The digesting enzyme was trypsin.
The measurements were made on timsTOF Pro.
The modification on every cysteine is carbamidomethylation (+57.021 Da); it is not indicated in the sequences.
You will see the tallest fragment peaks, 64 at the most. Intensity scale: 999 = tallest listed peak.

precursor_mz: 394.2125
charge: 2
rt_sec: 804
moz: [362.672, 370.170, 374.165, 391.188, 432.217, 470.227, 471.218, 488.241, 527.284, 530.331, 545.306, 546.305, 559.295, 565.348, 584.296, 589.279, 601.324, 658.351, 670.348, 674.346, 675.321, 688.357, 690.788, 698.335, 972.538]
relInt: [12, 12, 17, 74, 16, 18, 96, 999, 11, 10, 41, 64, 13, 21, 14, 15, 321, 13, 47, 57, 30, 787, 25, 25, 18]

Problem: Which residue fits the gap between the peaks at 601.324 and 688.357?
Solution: The peaks are 87.033 apart, matching serine (S) with residue mass 87.032.

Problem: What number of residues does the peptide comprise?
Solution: Length: 7 residues.

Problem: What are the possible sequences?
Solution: VSLPTDR, 99%

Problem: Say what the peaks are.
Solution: y3-NH3 at 374.165 | y3 at 391.188 | y4-H2O at 470.227 | y4-NH3 at 471.218 | y4 at 488.241 | y5-NH3 at 584.296 | y5 at 601.324 | y6-H2O at 670.348 | y6 at 688.357

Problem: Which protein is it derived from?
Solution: RRM domain-containing protein (PDIGIT_LOCUS4584, A0A9W4U8S1), residues 360 to 366.

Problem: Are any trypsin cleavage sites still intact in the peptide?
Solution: Zero.

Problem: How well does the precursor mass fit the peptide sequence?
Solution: We calculate m/z 394.2191, so the error is -16.6 ppm.

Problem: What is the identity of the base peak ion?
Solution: For m/z 488.241, the assignment is y4: the last 4 residues (PTDR), charge 1+.